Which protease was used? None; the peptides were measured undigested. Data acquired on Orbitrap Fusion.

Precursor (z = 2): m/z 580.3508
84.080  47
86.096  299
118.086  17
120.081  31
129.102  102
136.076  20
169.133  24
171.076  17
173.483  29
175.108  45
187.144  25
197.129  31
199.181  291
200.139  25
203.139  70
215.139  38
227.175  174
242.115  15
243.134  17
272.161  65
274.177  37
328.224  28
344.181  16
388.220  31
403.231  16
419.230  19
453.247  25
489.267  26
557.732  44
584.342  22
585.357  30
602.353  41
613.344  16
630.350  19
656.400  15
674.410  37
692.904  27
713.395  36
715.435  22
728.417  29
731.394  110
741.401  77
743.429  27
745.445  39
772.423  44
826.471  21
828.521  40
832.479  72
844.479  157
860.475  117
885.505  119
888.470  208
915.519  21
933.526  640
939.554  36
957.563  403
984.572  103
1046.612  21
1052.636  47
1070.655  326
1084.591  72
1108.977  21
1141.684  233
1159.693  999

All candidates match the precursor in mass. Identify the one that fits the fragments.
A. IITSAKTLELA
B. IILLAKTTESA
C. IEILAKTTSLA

A

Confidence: 99%
Annotated peaks: p 1159.693, y9 933.526, b9 957.563, b10 1070.655, imm L/I 86.096, a2 199.181, b2 227.175, y8 832.479, y2 203.139, b10-H2O 1052.636, imm K-NH3 84.080, b8 828.521, y7 745.445, internal-IT 215.139, y6 674.410, b9-H2O 939.554, internal-TSAK 388.220, internal-IT-H2O 197.129, y7-NH3 728.417, b3 328.224, internal-AK 200.139, internal-IT-CO 187.144, b7 715.435, y9-H2O 915.519, y10 1046.612, internal-LE 243.134, internal-TLE 344.181, y6-H2O 656.400